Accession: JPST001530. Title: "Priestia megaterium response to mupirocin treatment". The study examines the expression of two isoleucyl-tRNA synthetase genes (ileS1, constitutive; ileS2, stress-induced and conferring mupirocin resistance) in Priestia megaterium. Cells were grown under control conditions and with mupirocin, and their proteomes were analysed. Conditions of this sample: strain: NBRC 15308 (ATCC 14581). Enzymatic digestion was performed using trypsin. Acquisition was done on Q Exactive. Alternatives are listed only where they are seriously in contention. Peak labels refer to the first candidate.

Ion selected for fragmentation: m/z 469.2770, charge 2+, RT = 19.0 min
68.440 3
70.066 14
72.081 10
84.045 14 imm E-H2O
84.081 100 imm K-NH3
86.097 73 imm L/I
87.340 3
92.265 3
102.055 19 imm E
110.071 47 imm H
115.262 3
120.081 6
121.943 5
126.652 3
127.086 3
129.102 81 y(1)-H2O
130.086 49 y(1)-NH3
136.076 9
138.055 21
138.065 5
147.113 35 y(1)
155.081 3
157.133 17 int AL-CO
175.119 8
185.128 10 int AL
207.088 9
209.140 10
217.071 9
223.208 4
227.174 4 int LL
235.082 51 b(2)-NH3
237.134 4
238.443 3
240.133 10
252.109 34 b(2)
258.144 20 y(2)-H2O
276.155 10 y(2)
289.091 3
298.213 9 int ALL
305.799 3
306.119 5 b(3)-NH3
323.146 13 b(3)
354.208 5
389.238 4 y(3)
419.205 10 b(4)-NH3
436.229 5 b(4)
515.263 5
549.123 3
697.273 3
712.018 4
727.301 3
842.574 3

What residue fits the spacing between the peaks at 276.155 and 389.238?
Difference 113.083, in line with leucine or isoleucine (L/I) (residue mass 113.084).

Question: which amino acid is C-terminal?
The residue is lysine (K).

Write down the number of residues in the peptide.
It has 8 residues.

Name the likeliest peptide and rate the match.
NHALLIEK (99%)

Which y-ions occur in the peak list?
y1, y2 and y3.

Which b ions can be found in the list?
b2, b3 and b4.

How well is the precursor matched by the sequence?
Error +0.2 ppm vs. calculated m/z 469.2769.